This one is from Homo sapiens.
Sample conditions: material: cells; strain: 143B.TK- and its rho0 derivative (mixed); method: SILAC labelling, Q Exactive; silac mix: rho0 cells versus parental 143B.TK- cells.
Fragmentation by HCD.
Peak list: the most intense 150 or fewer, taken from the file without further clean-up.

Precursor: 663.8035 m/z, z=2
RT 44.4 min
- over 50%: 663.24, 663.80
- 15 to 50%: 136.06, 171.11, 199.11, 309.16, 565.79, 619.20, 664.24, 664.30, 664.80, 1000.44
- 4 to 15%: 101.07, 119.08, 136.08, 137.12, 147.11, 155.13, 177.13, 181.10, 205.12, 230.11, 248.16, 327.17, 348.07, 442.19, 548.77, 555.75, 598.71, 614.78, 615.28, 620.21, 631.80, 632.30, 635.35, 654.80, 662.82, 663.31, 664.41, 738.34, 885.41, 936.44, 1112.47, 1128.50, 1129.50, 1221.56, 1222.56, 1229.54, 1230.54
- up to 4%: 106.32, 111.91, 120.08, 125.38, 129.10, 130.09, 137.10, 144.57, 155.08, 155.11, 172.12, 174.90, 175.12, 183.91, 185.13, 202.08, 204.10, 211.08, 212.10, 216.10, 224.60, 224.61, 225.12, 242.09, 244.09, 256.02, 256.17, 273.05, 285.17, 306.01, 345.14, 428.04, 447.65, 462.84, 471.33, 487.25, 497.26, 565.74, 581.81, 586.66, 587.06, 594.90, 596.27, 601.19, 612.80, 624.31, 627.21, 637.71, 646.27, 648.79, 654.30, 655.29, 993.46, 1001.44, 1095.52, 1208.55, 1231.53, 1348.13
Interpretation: PTQDFNTQM(+15.99)TK (confidence 0.99)
PTMs: oxidation on M9
Chemical formula: C55H87N15O21S
Theoretical neutral mass: 1325.5922 Da
Matched intensity: 43%
Protein: Ubiquitin carboxyl-terminal hydrolase 13 (USP13, Q92995)
Location: 379-389
Measured neutral mass: 1325.592 Da
Order not shown by the fragments: T7-M9
Fragment annotation: y1 +K at 147.11, y2 +T at 248.16, y5 +TQM(+15.99) at 624.31, y6 +N at 738.34, y7 +F at 885.41, y8 +D at 1000.44, y9 +Q at 1128.50, y10 +T at 1229.54, b2 +PT at 199.11, b3 +Q at 327.17, b4 +D at 442.19, y1-H2O at 129.10, y1-NH3 at 130.09, y8-CH4SO at 936.44, y9-H2O++ at 555.75, b2-H2O at 181.10, b3-H2O at 309.16, a2 at 171.11, prec-CH4SO++ at 631.80, prec-H2O++ at 654.80, prec++ at 663.80, int TQD at 345.14, immonium Q at 101.07, immonium F at 120.08, a2 iso1 at 172.12, prec-CH4SO++ iso1 at 632.30, prec++ iso1 at 664.30, y8 iso1 at 1001.44, y9 iso1 at 1129.50, y10 iso1 at 1230.54, y10 iso2 at 1231.53